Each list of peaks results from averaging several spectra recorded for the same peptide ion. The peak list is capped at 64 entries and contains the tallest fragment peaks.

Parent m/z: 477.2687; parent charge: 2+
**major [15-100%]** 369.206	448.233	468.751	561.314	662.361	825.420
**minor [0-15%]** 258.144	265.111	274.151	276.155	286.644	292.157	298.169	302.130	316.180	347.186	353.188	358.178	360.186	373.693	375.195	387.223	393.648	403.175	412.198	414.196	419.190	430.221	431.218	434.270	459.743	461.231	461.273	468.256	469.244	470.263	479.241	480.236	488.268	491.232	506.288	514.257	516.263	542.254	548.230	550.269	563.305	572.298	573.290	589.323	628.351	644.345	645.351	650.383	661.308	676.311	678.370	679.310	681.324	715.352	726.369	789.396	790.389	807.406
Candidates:
1. KYTITAEK [0.99]
Modifications: none
Matched intensity: 70%
Cleavages seen: 7 of 7
Labelled peaks:
662.361 → y6
825.420 → y7
448.233 → y4
561.314 → y5
468.751 → p-NH3²⁺
807.406 → b7
678.370 → b6
265.111 → int(YT)
347.186 → y3
589.323 → b5-H2O
316.180 → int(TIT)
789.396 → b7-H2O
375.195 → b3-H2O
430.221 → y4-H2O
292.157 → b2
644.345 → y6-H2O
274.151 → b2-H2O
387.223 → int(TITA)
479.241 → int(YTIT)
258.144 → y2-H2O
468.256 → p-H2O²⁺
302.130 → int(TAE)
469.244 → p-NH3²⁺ 13C
298.169 → int(TIT-H2O)
506.288 → b4
431.218 → y4-H2O 13C
790.389 → b7-NH3
650.383 → a6

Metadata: Biological source: Zea mays. Fragmentation by CID.